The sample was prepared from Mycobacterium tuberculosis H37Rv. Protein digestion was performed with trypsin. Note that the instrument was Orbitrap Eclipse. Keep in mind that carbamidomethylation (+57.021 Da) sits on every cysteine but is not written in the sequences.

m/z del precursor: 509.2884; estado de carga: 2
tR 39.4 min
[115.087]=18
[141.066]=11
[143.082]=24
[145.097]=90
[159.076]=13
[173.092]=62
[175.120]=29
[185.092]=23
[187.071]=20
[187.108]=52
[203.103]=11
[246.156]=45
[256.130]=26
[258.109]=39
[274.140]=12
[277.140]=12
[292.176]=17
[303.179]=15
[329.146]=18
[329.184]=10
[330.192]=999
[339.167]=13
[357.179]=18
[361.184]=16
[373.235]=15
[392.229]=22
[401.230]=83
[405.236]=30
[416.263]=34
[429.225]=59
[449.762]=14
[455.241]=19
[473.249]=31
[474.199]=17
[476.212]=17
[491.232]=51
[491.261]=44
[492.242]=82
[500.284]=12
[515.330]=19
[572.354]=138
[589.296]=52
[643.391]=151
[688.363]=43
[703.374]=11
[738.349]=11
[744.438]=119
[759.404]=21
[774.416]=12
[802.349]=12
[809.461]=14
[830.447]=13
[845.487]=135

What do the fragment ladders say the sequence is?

Precursor: m/z 509.2884; charge: 2+; neutral mass: 1016.562 Da.

y series, read from the C-terminus, starting from water plus a proton (19.018):
y1 175.120: +156.102 = R
y2 303.179: +128.059 = Q
y3 416.263: +113.084 = L/I
y4 515.330: +99.067 = V
y5 572.354: +57.024 = G
y6 643.391: +71.037 = A
y7 744.438: +101.047 = T
y8 845.487: +101.049 = T
What remains between the final y ion and the whole peptide (MH+)? 172.08 = a mass that would fit A + T

With a proton (1.007) as the starting point, the b ladder from the N-terminus reads:
b2 173.092: +172.085 = a mass that would fit A + T
b3 274.140: +101.048 = T

Together the steps give (172.085 Da)TTAGVLQR, with each open stretch written as its mass. Any L could be I.

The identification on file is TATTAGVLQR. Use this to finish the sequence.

172.085 = TA (calculated 172.085)
Peptide mass: 1016.561 Da (calculated).

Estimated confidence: high, 99%
Peak labels: 175.120 = y1 | 303.179 = y2 | 416.263 = y3 | 515.330 = y4 | 572.354 = y5 | 643.391 = y6 | 744.438 = y7 | 845.487 = y8 | 173.092 = b2 | 274.140 = b3 | 449.762 = y9-18^2 | 256.130 = b3-18 | 357.179 = b4-18 | 145.097 = a2 | 500.284 = precursor-18^2 | 329.184 = internal TAGV
Likely also present: ADAAVIDDAR (2+, m/z 508.75): 187.071 = b2 | 246.156 = y2 | 258.109 = b3 | 329.146 = b4 | 361.184 = y3 | 476.212 = y4 | 589.296 = y5 | 688.363 = y6 | 759.404 = y7